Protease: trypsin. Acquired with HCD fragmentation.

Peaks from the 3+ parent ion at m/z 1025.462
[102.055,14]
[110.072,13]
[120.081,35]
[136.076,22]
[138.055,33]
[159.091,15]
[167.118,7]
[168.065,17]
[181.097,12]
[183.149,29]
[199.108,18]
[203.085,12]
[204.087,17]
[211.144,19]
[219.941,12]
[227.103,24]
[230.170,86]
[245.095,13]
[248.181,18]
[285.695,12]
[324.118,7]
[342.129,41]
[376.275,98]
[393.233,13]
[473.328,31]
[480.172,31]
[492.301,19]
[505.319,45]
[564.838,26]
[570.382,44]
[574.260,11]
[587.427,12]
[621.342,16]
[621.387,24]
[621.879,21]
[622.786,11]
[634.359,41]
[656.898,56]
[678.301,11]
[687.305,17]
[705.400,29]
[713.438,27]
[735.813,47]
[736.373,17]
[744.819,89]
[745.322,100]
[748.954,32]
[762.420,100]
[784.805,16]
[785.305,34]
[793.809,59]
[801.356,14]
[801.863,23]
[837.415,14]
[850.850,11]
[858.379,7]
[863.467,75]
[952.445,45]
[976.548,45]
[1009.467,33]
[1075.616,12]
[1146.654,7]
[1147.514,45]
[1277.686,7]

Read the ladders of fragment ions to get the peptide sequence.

The precursor sits at m/z 1025.462 with charge 3+, so the neutral mass is 3073.364 Da.

y ladder as read from the C-terminus, with water plus a proton (19.018) as the base:
y1 376.275: +357.257 = K(+229.16)
y2 505.319: +129.044 = E
y3 634.359: +129.040 = E
y4 705.400: +71.041 = A
y5 762.420: +57.020 = G
y6 863.467: +101.047 = T
y7 976.548: +113.081 = L/I
y8 1075.616: +99.068 = V
y9 1146.654: +71.038 = A
y10 1277.686: +131.032 = M
Spacing between the final y ion and MH+: 1796.69 = a stretch that the mass alone does not identify

b fragments, read from the N-terminus, starting with one proton (1.007):
b1 393.233: +392.226 = Y with the terminal +229.16
b2 492.301: +99.068 = V
b3 621.342: +129.041 = E
b4 736.373: +115.031 = D
b5 837.415: +101.042 = T
b6 952.445: +115.030 = D
b7 1009.467: +57.022 = G

Joining the ladders at b 1009.467 and y 1277.686: 788.23 = a stretch that the mass alone does not identify

Reading, N- to C-terminus: [TMT6plex]-YVEDTDG<gap 788.23>MAVLTGAEEK[TMT6plex] (unresolved stretches are given as masses). Any L could be I.

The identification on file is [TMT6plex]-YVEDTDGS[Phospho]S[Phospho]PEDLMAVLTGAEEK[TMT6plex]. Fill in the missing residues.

788.23 Da is S[Phospho]S[Phospho]PEDL, whose residues add up to 788.203.
The peptide's calculated mass is 3073.353 Da.

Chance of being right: 99%
Annotation:
102.055	Imm-E
136.076	Imm-Y
230.170	cleaved tag
324.118	int(PED-H2O)
342.129	int(PED)
376.275	y1
393.233	b1
492.301	b2
505.319	y2
621.342	b3
634.359	y3
705.400	y4
736.373	b4
762.420	y5
837.415	b5
863.467	y6
952.445	b6
976.548	y7
1009.467	b7
1075.616	y8
1146.654	y9
1277.686	y10